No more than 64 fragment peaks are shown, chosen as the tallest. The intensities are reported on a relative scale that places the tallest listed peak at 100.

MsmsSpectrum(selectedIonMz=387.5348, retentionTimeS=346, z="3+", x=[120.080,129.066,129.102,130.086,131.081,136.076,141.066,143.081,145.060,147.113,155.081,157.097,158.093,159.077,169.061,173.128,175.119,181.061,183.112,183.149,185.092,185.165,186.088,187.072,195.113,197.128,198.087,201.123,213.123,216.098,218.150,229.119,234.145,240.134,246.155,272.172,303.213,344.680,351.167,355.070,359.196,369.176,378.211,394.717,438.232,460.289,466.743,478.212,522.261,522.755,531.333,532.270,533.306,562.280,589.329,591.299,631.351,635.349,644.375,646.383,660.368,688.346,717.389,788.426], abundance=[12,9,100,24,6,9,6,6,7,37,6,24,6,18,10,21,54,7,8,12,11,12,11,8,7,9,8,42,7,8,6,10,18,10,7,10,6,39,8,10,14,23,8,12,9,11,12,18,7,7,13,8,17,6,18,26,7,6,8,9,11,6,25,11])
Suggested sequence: VEGSAGEEVKR [confident]
PTMs: none; Elemental formula: C47H81N15O19; Error: -0.6 ppm; Bonds covered: 7 of 10; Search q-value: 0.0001; Precursor neutral mass: 1159.583 Da; Residues the ladder does not order: V1-E2, E7-V9
Fragment annotation:
y(1)-17	158.093
y(1)	175.119
GSA-18 internal	198.087
a(2)	201.123
GSA internal	216.098
b(2)	229.119
y(2)	303.213
y(6)^2	359.196
y(7)^2	394.717
y(8)^2	438.232
y(9)^2	466.743
y(10)-18^2	522.261
y(10)-17^2	522.755
y(5)	660.368
y(6)	717.389
y(7)	788.426

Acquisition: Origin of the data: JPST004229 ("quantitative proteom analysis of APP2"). Species sampled: Arabidopsis thaliana. The enzyme used for digestion was trypsin. Precursors were fragmented using HCD; instrument: Orbitrap Exploris 480.